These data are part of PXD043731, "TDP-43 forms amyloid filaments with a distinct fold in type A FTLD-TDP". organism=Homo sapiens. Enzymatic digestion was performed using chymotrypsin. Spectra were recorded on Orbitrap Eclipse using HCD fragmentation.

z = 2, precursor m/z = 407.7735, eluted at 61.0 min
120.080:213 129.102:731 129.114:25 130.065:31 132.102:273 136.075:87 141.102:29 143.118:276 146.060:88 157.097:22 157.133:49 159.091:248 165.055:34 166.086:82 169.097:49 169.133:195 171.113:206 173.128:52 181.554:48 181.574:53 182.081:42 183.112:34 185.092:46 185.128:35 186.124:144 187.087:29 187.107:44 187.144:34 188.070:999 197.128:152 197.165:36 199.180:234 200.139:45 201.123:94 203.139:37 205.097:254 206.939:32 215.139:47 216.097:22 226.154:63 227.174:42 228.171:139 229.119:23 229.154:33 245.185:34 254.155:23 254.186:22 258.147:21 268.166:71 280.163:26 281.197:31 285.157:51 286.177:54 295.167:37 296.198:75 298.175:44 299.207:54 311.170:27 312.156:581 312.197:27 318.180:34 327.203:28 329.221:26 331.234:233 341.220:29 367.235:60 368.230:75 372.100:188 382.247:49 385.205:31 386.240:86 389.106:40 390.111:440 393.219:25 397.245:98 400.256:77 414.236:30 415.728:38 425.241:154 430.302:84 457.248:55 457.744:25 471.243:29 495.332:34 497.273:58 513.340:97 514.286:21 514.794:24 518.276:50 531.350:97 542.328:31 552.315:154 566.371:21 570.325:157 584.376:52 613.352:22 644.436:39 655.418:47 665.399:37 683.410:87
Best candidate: VALTVKAL 90%
Modifications: none
Chemical formula: C38H71N9O10
Bond coverage: 6 of 7
Order taken from the database: V1-A2
Ion assignments:
- a2, 143.12
- y1, 132.10
- y3, 331.23
- b2, 171.11
- y5, 531.35
- y5-18, 513.34
- y4, 430.30
- b4-18, 367.24
- y6, 644.44
- y2, 203.14
- y2-18, 185.13